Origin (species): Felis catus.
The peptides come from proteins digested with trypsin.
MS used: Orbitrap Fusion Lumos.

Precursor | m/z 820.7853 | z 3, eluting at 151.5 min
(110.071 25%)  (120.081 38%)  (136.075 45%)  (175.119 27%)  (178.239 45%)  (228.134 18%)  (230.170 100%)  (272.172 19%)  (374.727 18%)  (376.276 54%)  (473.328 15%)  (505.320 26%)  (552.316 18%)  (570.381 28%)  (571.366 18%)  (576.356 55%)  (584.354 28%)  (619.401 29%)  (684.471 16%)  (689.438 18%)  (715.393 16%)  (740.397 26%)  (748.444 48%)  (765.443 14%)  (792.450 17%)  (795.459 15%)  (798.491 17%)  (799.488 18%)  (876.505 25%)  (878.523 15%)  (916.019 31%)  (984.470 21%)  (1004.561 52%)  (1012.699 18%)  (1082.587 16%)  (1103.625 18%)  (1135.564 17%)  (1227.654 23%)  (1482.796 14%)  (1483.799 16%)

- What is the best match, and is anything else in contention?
  (+229.16)-LYLEQQVQFYETIAEK(+229.16)
Certainty: high
Other possibilities: none

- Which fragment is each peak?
  376.28 -> y1 | 505.32 -> y2 | 576.36 -> y3 | 689.44 -> y4 | 1082.59 -> y7 | 619.40 -> b3 | 748.44 -> b4 | 876.51 -> b5 | 1004.56 -> b6 | 1103.63 -> b7 | 120.08 -> imm F | 136.08 -> imm Y | 230.17 -> cleaved tag

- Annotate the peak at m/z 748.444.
  For m/z 748.444, the assignment is b4: the first 4 residues (LYLE), charge 1+.